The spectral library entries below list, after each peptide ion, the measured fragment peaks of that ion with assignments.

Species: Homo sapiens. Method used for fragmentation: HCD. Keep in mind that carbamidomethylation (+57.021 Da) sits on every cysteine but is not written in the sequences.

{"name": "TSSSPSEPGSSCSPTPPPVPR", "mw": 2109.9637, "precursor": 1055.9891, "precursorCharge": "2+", "mz": [106.051, 108.089, 126.055, 138.055, 157.001, 168.065, 204.087, 222.608, 222.624, 222.635, 222.644, 222.654, 228.096, 262.363, 272.172, 296.125, 312.557, 314.135, 345.141, 345.728, 363.154, 521.023, 565.346, 622.246, 640.260, 645.374, 658.269, 662.398, 676.277, 716.826, 718.356, 750.252, 860.502, 874.914, 918.423, 947.528, 1087.422, 1194.597, 1338.644, 1435.702, 1748.816, 1770.706, 1894.133], "i": [2, 2, 3, 11, 3, 4, 5, 8, 21, 7, 5, 4, 3, 3, 16, 7, 3, 12, 12, 3, 3, 3, 13, 4, 14, 3, 15, 57, 5, 3, 32, 3, 14, 27, 4, 4, 3, 12, 7, 100, 7, 4, 4], "assignment": ["", "", "", "", "", "", "", "", "", "", "", "", "", "", "y2", "internal PSE-H2O", "", "internal PSE", "b4-H2O", "", "b4", "", "y5", "", "", "y6-NH3", "b7-H2O", "y6", "b7", "", "y14++", "", "y8", "y17++", "y18++", "y9", "", "y11", "y13", "y14", "y17", "", ""]}
Chance of being right: 99%

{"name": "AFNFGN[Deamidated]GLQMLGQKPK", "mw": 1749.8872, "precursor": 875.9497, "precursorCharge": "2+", "mz": [101.071, 102.055, 110.071, 120.081, 127.087, 129.066, 129.102, 130.065, 130.086, 136.075, 143.118, 147.112, 155.081, 159.091, 171.112, 175.119, 181.097, 185.164, 186.086, 189.087, 191.117, 197.128, 201.123, 204.134, 213.086, 213.159, 215.138, 217.080, 219.112, 226.154, 229.118, 230.113, 234.123, 239.149, 240.133, 243.132, 244.165, 245.131, 257.159, 260.105, 262.118, 283.142, 287.134, 290.113, 297.154, 299.171, 302.114, 314.180, 316.151, 333.155, 343.161, 354.249, 372.260, 373.192, 423.185, 427.265, 430.213, 434.167, 441.197, 445.209, 452.227, 463.216, 473.214, 480.223, 500.317, 536.270, 543.294, 550.317, 557.339, 636.341, 670.425, 684.424, 705.878, 709.876, 715.336, 720.347, 766.897, 789.926, 790.439, 801.465, 803.447, 833.432, 833.944, 867.937, 911.514, 912.495, 929.521, 934.444, 1028.518, 1029.491, 1042.597, 1099.631, 1101.611, 1214.650, 1254.634, 1271.674, 1418.743, 1419.741, 1531.711, 1532.755], "i": [20, 7, 16, 100, 8, 6, 67, 8, 8, 36, 8, 25, 13, 11, 12, 13, 6, 6, 8, 5, 74, 6, 7, 5, 12, 5, 9, 14, 55, 22, 5, 40, 37, 7, 11, 8, 84, 5, 6, 5, 41, 5, 19, 5, 9, 16, 5, 8, 17, 54, 5, 5, 23, 5, 7, 5, 12, 7, 6, 5, 12, 5, 5, 9, 5, 5, 5, 7, 41, 9, 21, 5, 9, 11, 8, 6, 12, 5, 9, 25, 6, 6, 9, 8, 5, 17, 21, 6, 8, 5, 6, 31, 5, 15, 6, 39, 11, 12, 5, 7], "assignment": ["Q immonium", "", "", "F immonium", "", "", "y1-H2O", "", "y1-NH3", "", "internal GL-CO", "y1", "", "", "internal GL", "", "", "", "internal GQ", "", "a2", "", "", "", "", "", "", "", "b2", "y2-H2O", "", "", "internal FN-CO", "", "", "", "y2", "internal ML", "internal QK", "internal QM", "internal FN", "", "", "", "", "internal GLQ", "", "internal GQK", "", "b3", "internal GN[Deamidated]GL", "y3-H2O", "y3", "internal LQM", "", "internal LGQK", "internal GLQM", "internal NFGN[Deamidated]", "", "", "a4", "", "", "b4", "y4", "", "", "y10++", "y5", "y12++", "y6", "", "", "y13++", "", "", "y14++", "", "", "y7", "", "", "", "", "", "y8-NH3", "y8", "", "", "", "y9", "y10", "", "y11", "", "y12", "y13", "y13 13C", "", ""]}
Chance of being right: 99%

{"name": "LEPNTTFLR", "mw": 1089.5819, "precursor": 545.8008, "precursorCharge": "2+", "mz": [110.072, 115.087, 120.081, 127.051, 129.103, 130.066, 130.087, 136.076, 145.061, 147.113, 152.108, 158.093, 159.092, 167.082, 169.098, 170.118, 173.056, 173.129, 175.120, 180.102, 184.109, 185.166, 195.077, 197.093, 197.130, 199.182, 201.125, 212.104, 214.119, 215.140, 215.161, 217.135, 226.084, 227.176, 243.135, 245.130, 248.161, 249.125, 271.178, 282.145, 283.105, 288.205, 295.143, 296.199, 301.116, 302.173, 313.153, 314.209, 317.185, 332.162, 335.136, 335.196, 351.168, 355.161, 368.196, 369.180, 370.175, 379.165, 381.215, 386.208, 396.192, 397.186, 414.201, 415.201, 415.732, 416.225, 416.272, 418.249, 424.736, 433.210, 435.274, 482.263, 514.267, 531.294, 536.322, 561.303, 576.313, 579.316, 593.348, 619.360, 620.353, 630.357, 637.370, 660.380, 678.385, 707.387, 717.365, 731.410, 733.404, 734.389, 751.414, 762.383, 791.467, 804.441, 830.456, 831.443, 848.466, 878.476, 959.489, 992.536], "i": [2, 2, 8, 7, 7, 2, 4, 1, 1, 5, 5, 5, 1, 15, 2, 2, 5, 1, 31, 2, 8, 2, 4, 1, 12, 6, 2, 43, 5, 66, 2, 5, 2, 3, 26, 5, 4, 1, 5, 2, 4, 10, 2, 4, 12, 2, 9, 2, 2, 6, 2, 9, 6, 1, 4, 4, 1, 5, 1, 2, 4, 4, 4, 7, 4, 6, 1, 2, 10, 1, 25, 5, 2, 5, 31, 5, 1, 44, 2, 6, 4, 5, 78, 2, 17, 2, 2, 7, 19, 24, 62, 2, 6, 2, 2, 6, 100, 7, 2, 2], "assignment": ["", "", "F immonium", "", "", "", "", "", "", "", "", "y1-NH3", "", "", "", "", "", "", "y1", "", "internal PN-CO", "", "", "", "", "", "", "internal PN", "", "a2", "", "", "", "", "b2", "", "", "internal TF", "y2-NH3", "", "", "y2", "internal PNT-H2O", "", "", "", "internal PNT", "", "", "", "", "", "", "", "", "", "", "", "", "", "", "", "", "", "y7-H2O++", "y7-NH3++", "", "y3-NH3", "y7++", "", "y3", "", "", "", "y4", "", "", "", "", "y5-H2O", "", "", "y5", "", "", "", "", "", "y6-H2O", "y6-NH3", "y6", "", "", "", "y7-H2O", "y7-NH3", "y7", "", "", ""]}
Chance of being right: 99%

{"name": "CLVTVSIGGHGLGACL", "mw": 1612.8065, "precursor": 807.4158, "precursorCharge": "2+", "mz": [120.081, 129.102, 130.086, 133.043, 136.075, 143.118, 147.112, 155.070, 155.117, 171.113, 173.128, 183.113, 199.180, 201.124, 227.175, 228.135, 229.099, 232.075, 242.149, 246.127, 260.106, 270.144, 274.122, 282.181, 289.095, 292.132, 299.172, 312.129, 329.181, 343.143, 345.195, 355.233, 361.154, 365.219, 373.190, 383.229, 422.214, 436.204, 452.226, 456.226, 456.321, 457.241, 459.196, 474.240, 509.245, 530.309, 543.261, 544.295, 550.275, 555.296, 590.296, 622.329, 624.325, 638.330, 642.330, 710.304, 727.357, 734.388, 744.368, 750.390, 752.330, 759.372, 784.375, 822.446, 823.407, 841.397, 849.456, 865.416, 872.460, 879.468, 910.419, 921.513, 928.450, 936.453, 937.445, 943.496, 950.508, 954.490, 978.533, 1023.514, 1041.515, 1056.593, 1057.603, 1058.598, 1075.577, 1083.524, 1084.509, 1113.610, 1140.584, 1172.635, 1189.618, 1194.621, 1223.615, 1241.632, 1259.673, 1260.654, 1322.679, 1340.706, 1386.616, 1387.610], "i": [22, 2, 2, 18, 8, 25, 5, 3, 6, 12, 8, 12, 20, 12, 9, 2, 2, 3, 7, 100, 2, 2, 86, 3, 5, 18, 2, 2, 3, 3, 7, 6, 2, 2, 45, 3, 7, 3, 6, 27, 2, 7, 2, 10, 2, 3, 2, 3, 5, 9, 6, 8, 2, 2, 3, 2, 10, 2, 2, 5, 6, 3, 10, 2, 2, 25, 5, 6, 5, 2, 3, 3, 3, 6, 7, 8, 3, 9, 2, 6, 44, 2, 3, 14, 12, 3, 5, 7, 14, 2, 3, 2, 6, 37, 2, 6, 7, 20, 2, 7], "assignment": ["", "", "", "a1", "", "internal IG-CO", "", "", "", "internal IG", "internal VT-CO", "internal VT-H2O", "", "internal VT", "", "internal IGG", "", "internal AC", "internal LGA", "a2", "", "", "b2", "", "internal GAC", "y2", "internal GLGA", "", "", "", "a3", "", "", "", "b3", "", "", "", "", "b4-H2O", "", "", "", "b4", "", "", "", "", "", "b5-H2O", "y6", "", "", "", "b6-H2O", "", "y7", "", "", "", "", "", "y8", "", "", "y9", "", "", "", "", "", "", "", "", "", "", "", "y10", "", "y11-H2O", "y11", "", "", "", "", "", "", "", "y12", "", "", "b12", "y13-H2O", "y13", "", "", "b14", "y14", "", ""]}
Chance of being right: 90%